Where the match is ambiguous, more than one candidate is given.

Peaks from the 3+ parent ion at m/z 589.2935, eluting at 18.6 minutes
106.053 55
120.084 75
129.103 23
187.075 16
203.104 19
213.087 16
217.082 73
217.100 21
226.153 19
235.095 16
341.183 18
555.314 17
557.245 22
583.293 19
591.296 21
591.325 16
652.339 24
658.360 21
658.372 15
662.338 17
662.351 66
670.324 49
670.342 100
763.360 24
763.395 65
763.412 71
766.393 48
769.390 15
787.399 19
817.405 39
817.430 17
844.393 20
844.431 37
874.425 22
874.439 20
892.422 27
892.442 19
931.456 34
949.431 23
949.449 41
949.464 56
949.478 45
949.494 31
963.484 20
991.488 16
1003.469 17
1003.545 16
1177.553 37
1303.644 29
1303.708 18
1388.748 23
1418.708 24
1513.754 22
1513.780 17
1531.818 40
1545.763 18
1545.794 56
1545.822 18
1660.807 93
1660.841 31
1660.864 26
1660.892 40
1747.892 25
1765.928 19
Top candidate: DPKSELFGETARSIES
Reliability: high
Calculated mass: 1764.8530 Da
Explained intensity: 39%
Bonds covered: 10 of 15
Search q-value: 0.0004
Protein: Agrin (AGRN, O00468)
Position in protein: 1156-1171
Precursor neutral mass: 1764.859 Da
Fragment assignments:
ion	m/z
b6	670.342
b15	1660.807
y2-H2O	217.082
y6	662.351
y7	763.395
y9	949.464
b14²⁺	766.393
b7	817.405
y9-H2O	931.456
b13	1418.708
b6-H2O	652.339
b14-H2O	1513.754
b8	874.425
y8	892.442
prec-H2O³⁺	583.293
b3	341.183
b9	1003.469
int. PKSEL	555.314
b2	213.087
y2	235.095

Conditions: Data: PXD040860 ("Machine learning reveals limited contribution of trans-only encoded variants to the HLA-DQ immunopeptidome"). The specimen is from Homo sapiens. The sample: run type: fraction series; strain: IHW09090; material: HLA-homozygous B lymphoblastoid cells; medium: RPMI with 15% fetal bovine serum and sodium pyruvate; extract: HLA-DQ-bound peptides (SPVL3 antibody affinity eluate); fraction: RP-HPLC fraction 20. Enzyme field: none; sample not digested. Spectra were acquired on TripleTOF 5600.